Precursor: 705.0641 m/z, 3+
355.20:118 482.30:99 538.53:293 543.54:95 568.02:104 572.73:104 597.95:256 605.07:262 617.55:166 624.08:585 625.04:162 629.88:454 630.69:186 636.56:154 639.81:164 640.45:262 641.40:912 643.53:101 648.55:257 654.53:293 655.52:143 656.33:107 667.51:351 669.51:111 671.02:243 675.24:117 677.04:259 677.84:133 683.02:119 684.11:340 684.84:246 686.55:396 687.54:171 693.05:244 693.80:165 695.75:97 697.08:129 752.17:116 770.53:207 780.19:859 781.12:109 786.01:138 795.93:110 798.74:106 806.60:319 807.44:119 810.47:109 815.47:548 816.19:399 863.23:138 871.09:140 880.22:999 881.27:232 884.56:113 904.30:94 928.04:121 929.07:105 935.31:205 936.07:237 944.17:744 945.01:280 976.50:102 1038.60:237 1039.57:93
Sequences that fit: {"LLQEAGGHLRPIGEVAPAER": "99%"}
Precursor mass error: +12.5 ppm
Share of listed intensity explained: 38%
Bonds covered: 10 of 19
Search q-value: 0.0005
Peak annotations: 355.20 b3, 538.53 b10++, 597.95 y11++, 629.88 y18+++, 643.53 b12++, 654.53 y12++, 667.51 y19+++, 780.19 y15++, 786.01 b15++, 806.60 b8 or y16-H2O++, 815.47 y16++, 880.22 y17++, 944.17 y18++, 1038.60 y10, 1039.57 y10 13C

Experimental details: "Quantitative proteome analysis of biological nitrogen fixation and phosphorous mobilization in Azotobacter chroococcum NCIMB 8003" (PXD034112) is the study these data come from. Label-free quantitative proteomics of the free-living diazotroph Azotobacter chroococcum grown under nitrogen-fixing (diazotrophic) and/or phosphorus-mobilizing conditions. Cells were sampled at matched growth and consumption rates to compare proteome changes between conditions. The dataset was later reanalysed to test how statistical methods affect functional enrichment. Experimental condition: organism: Azotobacter chroococcum; strain: NCIMB 8003; material: cells. The proteins underwent trypsin digestion. MS/MS on Orbitrap Fusion, fragmentation by CID. Fragments were measured at unit resolution, so match them within 0.5 m/z.